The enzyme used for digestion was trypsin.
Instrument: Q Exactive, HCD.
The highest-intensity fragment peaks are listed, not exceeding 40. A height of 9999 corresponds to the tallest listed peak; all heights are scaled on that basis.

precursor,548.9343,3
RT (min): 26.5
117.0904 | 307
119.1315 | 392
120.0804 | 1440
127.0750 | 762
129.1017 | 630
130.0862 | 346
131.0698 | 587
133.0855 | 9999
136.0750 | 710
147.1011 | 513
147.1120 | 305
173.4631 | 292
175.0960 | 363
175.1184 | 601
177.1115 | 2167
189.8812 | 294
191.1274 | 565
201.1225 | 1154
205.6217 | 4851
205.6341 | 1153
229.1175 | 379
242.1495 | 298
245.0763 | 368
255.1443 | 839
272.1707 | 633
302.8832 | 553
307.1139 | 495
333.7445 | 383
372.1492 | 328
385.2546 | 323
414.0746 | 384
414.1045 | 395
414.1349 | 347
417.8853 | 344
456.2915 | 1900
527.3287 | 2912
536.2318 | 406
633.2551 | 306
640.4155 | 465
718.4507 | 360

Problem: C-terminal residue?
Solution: Arginine (R).

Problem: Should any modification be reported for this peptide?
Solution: Yes, oxidation on M5.

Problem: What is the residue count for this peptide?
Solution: Its length is 15 residues.

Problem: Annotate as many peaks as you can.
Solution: 175.1184 = y1, 272.1707 = y2, 385.2546 = y3, 456.2915 = y4, 527.3287 = y5, 640.4155 = y6, 229.1175 = b2, 633.2551 = b5, 255.1443 = y2-17, 201.1225 = a2

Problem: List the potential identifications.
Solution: DLQEM(ox)AGDEIAALPR, near certain, 99%

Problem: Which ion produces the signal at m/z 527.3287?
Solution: You are looking at y5 at m/z 527.3287, which corresponds to the last 5 residues (AALPR), charge 1+.

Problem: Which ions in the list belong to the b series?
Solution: b2 and b5.